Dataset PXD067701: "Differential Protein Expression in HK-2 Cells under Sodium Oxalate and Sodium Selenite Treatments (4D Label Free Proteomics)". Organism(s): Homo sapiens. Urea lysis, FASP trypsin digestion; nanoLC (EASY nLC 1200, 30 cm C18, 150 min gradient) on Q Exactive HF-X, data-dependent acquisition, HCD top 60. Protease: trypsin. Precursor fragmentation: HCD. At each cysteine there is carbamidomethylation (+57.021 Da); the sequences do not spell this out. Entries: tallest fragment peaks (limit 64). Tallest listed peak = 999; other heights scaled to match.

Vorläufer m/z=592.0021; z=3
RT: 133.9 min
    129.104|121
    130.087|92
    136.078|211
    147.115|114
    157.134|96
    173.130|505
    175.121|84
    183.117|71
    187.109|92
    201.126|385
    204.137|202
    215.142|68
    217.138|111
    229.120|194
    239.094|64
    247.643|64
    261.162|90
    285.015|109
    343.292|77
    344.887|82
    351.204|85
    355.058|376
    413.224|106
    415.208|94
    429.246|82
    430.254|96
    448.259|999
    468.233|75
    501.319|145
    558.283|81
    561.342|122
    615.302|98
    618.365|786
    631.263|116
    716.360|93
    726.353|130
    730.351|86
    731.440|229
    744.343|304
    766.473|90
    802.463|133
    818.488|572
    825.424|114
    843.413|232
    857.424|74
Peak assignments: y1-H2O = 129.104 | y1-NH3 = 130.087 | y1 = 147.115 | y2-NH3 = 187.109 | a2 = 201.126 | y2 = 204.137 | b2 = 229.120 | y3 = 351.204 | y4 = 448.259 | b5 = 558.283 | y5 = 561.342 | b6 = 615.302 | y6 = 618.365 | y7 = 731.440 | b7 = 744.343 | y8 = 818.488 | b8 = 843.413
Hits:
* IDVTEGEVISLGLPFGK, probability 0.99
Modified residues: none
Chemical formula: C81H132N18O26
Mass error: +16.0 ppm
Explained intensity: 58%
Backbone bonds with an ion: 13 of 16
Source protein: Polypyrimidine tract-binding protein 1 (PTBP1, P26599)
Taxon: Homo sapiens
Termini: one end was not made by the enzyme
Residues whose order the peaks leave open: I1-D2, V3-E5